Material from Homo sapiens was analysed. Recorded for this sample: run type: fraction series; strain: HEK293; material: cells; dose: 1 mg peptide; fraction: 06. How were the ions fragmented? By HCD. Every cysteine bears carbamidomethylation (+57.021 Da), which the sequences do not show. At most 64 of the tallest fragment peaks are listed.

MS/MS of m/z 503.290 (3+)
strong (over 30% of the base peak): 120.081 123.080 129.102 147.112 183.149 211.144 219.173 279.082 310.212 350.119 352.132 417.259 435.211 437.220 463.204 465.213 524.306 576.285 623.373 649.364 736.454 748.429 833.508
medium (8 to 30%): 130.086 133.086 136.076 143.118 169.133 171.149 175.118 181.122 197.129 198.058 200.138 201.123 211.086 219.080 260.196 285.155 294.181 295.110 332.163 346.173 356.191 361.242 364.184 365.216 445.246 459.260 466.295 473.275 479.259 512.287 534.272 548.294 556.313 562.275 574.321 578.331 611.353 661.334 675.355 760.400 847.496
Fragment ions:
y1-H2O 129.10
y1-NH3 130.09
imm. Y 136.08
y1 147.11
int VP-CO 169.13
int PL-CO 183.15
int VP 197.13
int PL 211.14
y2 260.20
b2 279.08
int LVP 310.21
int VYT-H2O 346.17
b3 350.12
y3 361.24
int VYT 364.18
y7++ 417.26
b4 463.20
int PLVY 473.28
b5-CH4SO 512.29
y4 524.31
a5 548.29
int PLVYT 574.32
b5 576.29
b6-CH4SO 611.35
y5 623.37
b6 675.36
y6 736.45
y7 833.51
Peptide: M[Oxidation]MALLVPLVYTIK
Probability: 60%
Alternatives: MM[Oxidation]ALLVPLVYTIK, probability 35%
Protein match: Cytochrome c1, heme protein, mitochondrial (CYC1, P08574); Protein positions: 295-307; Measured neutral mass: 1506.848 Da
Apparently also in the isolation window: M[Oxidation]FGIPVVVAVNAFK (3+), giving y2 294.18, b2 295.11, b3 352.13, y3 365.22, b4 465.21, y4 479.26, y5 578.33, y6 649.36, b6 661.33, y7 748.43, b7 760.40, y8 847.50